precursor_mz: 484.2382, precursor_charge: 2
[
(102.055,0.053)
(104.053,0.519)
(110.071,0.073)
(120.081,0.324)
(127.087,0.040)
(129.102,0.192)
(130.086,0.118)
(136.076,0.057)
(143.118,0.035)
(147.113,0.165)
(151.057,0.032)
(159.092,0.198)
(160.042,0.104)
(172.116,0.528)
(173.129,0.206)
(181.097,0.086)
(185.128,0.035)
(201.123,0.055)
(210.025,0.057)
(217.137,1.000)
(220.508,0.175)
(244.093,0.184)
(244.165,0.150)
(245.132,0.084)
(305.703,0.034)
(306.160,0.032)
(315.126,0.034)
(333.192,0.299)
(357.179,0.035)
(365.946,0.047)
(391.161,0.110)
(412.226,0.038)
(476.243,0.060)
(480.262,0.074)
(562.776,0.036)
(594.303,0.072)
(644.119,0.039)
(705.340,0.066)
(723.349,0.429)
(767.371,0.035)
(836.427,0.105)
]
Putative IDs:
1. MIENFWK	0.99
Matched intensity: 67%
Backbone bonds with an ion: 6 of 6
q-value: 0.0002
Measured neutral mass: 966.462 Da
Residues the ladder does not order: none
Explained peaks: 102.055 (E immonium) | 104.053 (M immonium) | 120.081 (F immonium) | 129.102 (y1-H2O) | 130.086 (y1-NH3) | 147.113 (y1) | 159.092 (W immonium) | 217.137 (a2) | 244.093 (internal EN) | 245.132 (b2) | 333.192 (y2) | 357.179 (internal IEN) | 391.161 (internal ENF) | 480.262 (y3) | 594.303 (y4) | 705.340 (y5-H2O) | 723.349 (y5) | 836.427 (y6)

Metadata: Digested with trypsin. The instrument in this experiment was Orbitrap Fusion. Fragments with a clear isotope pattern were recalculated as singly charged ions.